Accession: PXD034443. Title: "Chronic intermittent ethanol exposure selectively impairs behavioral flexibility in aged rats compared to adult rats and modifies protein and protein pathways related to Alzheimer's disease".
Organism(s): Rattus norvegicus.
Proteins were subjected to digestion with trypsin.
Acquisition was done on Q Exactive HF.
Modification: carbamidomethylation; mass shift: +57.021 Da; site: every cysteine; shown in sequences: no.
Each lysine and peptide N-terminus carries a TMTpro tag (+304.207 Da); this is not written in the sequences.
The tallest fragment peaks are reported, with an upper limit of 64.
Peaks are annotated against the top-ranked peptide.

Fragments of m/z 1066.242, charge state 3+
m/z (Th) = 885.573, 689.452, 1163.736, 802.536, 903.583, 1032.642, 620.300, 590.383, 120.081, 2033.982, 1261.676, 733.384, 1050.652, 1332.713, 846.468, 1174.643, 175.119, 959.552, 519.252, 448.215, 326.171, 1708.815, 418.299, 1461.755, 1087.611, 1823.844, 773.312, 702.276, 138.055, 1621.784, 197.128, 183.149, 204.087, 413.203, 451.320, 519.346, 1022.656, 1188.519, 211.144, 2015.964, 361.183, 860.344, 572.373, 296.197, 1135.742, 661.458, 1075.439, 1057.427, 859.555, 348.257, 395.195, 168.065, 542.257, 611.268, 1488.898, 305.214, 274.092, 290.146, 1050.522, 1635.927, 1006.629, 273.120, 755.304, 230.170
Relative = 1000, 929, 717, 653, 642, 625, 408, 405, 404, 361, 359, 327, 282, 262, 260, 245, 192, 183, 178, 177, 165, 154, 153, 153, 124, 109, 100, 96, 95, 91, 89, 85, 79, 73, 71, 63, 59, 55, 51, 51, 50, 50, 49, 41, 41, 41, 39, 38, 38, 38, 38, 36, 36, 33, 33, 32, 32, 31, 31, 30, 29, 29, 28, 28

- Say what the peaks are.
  {"175.12": "y1 +R", "290.15": "y2 +D", "361.18": "y3 +A", "448.22": "y4 +S", "519.25": "y5 +A", "620.30": "y6 +T", "733.38": "y7 +L", "846.47": "y8 +L", "959.55": "y9 +L", "1087.61": "y10 +Q", "1174.64": "y11 +S", "1261.68": "y12 +S", "1332.71": "y13 +A", "1461.76": "y14 +E", "1621.78": "y15 +C", "1708.82": "y16 +S", "1823.84": "y17 +D", "2033.98": "y19 +PL", "418.30": "b1 +I", "519.35": "b2 +T", "590.38": "b3 +A", "689.45": "b4 +V", "802.54": "b5 +I", "903.58": "b6 +T", "1050.65": "b7 +F", "1163.74": "b8 +L", "1488.90": "b11 +PLD", "273.12": "y2-NH3", "2015.96": "y19-H2O", "572.37": "b3-H2O", "885.57": "b6-H2O", "1032.64": "b7-H2O", "661.46": "a4", "1022.66": "a7", "1135.74": "a8", "183.15": "internal LP-CO", "211.14": "internal LP", "326.17": "internal PLD", "413.20": "internal PLDS", "702.28": "internal PLDSCE", "120.08": "immonium F", "305.21": "cleaved tag"}

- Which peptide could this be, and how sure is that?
  1) ITAVITFLPLDSCEASSQLLLTASADR - 99%